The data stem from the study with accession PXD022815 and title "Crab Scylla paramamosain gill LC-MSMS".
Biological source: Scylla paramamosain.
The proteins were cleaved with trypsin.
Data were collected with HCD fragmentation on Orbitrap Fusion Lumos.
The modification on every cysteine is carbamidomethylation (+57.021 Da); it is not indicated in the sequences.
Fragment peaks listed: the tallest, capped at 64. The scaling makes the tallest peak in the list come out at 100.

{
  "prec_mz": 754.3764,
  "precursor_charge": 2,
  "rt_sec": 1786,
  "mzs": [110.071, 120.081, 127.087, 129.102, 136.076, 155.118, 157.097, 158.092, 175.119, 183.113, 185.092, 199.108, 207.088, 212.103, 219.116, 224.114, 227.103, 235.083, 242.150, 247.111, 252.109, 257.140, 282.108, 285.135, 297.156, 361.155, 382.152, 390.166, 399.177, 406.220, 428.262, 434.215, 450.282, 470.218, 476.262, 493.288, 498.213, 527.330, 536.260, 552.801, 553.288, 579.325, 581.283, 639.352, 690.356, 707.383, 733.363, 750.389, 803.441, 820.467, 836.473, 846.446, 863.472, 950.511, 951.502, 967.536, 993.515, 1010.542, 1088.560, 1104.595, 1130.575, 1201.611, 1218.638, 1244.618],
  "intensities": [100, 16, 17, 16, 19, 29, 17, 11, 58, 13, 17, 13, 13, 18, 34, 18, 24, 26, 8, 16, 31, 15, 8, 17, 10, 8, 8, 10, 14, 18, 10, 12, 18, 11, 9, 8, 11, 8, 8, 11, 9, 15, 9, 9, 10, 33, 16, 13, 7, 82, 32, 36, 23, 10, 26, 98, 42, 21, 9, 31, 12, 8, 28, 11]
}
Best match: (+43.01)-M(+15.99)VNHFLQEFKR [likely, 80%]
Ion assignments:
175.119  y1 +R
450.282  y3 +FK
579.325  y4 +E
707.383  y5 +Q
820.467  y6 +L
967.536  y7 +F
1104.595  y8 +H
552.801  y8++
1218.638  y9 +N
158.092  y1-NH3
690.356  y5-NH3
803.441  y6-NH3
950.511  y7-NH3
1201.611  y9-NH3
224.114  int. NH-CO
242.150  int. LQ
252.109  int. NH
257.140  int. HF-CO
285.135  int. HF
399.177  int. NHF
110.071  H immonium
120.081  F immonium